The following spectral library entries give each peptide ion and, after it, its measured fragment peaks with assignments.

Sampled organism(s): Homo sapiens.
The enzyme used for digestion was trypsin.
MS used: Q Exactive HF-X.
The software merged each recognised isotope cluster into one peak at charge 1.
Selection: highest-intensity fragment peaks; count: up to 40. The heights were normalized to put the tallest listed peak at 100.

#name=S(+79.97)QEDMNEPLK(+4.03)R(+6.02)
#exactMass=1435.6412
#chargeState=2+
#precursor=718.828
MZ, Height [%], Annotation
1857.899, 5, 
1840.894, 5, 
1807.804, 3, 
1556.813, 4, 
1538.808, 3, 
1485.779, 5, 
1417.652, 4, 
1355.681, 5, 
1338.672, 100, 
1321.651, 19, 
1319.663, 22, 
1304.622, 10, 
1292.632, 4, 
1286.610, 4, 
1258.674, 4, 
1251.640, 5, y10-H2O+
1241.662, 7, 
1207.606, 3, 
1188.624, 5, 
1141.593, 17, y9+
1012.553, 37, y8+
996.504, 6, 
920.438, 4, 
897.527, 13, y7+
816.285, 3, b7-H3PO4+
766.487, 11, y6+
749.460, 3, y6-NH3+
652.440, 5, y5+
652.320, 4, 
620.841, 8, 
603.822, 3, 
596.388, 5, 
523.398, 20, y4+
522.394, 3, 
442.157, 9, b4-H3PO4+
342.186, 4, 
327.131, 11, b3-H3PO4+
310.104, 5, 
248.191, 5, 
216.098, 4, 
Certainty: very strong

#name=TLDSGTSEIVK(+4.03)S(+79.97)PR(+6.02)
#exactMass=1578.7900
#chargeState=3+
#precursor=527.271
MZ, Height [%], Annotation
1366.681, 7, 
1347.660, 6, y12-H2O+
1267.688, 48, y12-H3PO4+
1250.663, 11, 
1232.647, 5, 
1065.635, 9, y10-H3PO4+
1005.537, 6, y8+
990.510, 11, 
912.411, 15, 
907.565, 20, y8-H3PO4+
820.530, 11, y7-H3PO4+
789.463, 7, y6+
691.491, 18, y6-H3PO4+
683.336, 11, y12++
676.379, 11, y5+
625.348, 8, 
578.404, 20, y5-H3PO4+
577.324, 10, 
577.211, 5, 
576.837, 10, y11-H3PO4++
567.831, 5, 
563.807, 6, 
479.338, 10, y4-H3PO4+
478.279, 7, 
455.921, 9, 
448.254, 6, 
446.902, 7, 
445.906, 6, 
445.191, 6, y3+
435.882, 8, 
407.721, 12, 
361.137, 6, internal-DSGT
347.215, 19, y3-H3PO4+
343.126, 5, 
330.168, 6, b3+
315.130, 5, 
278.192, 100, y2+
242.078, 7, 
215.140, 21, b2+
203.067, 6, internal-DS
Certainty: very strong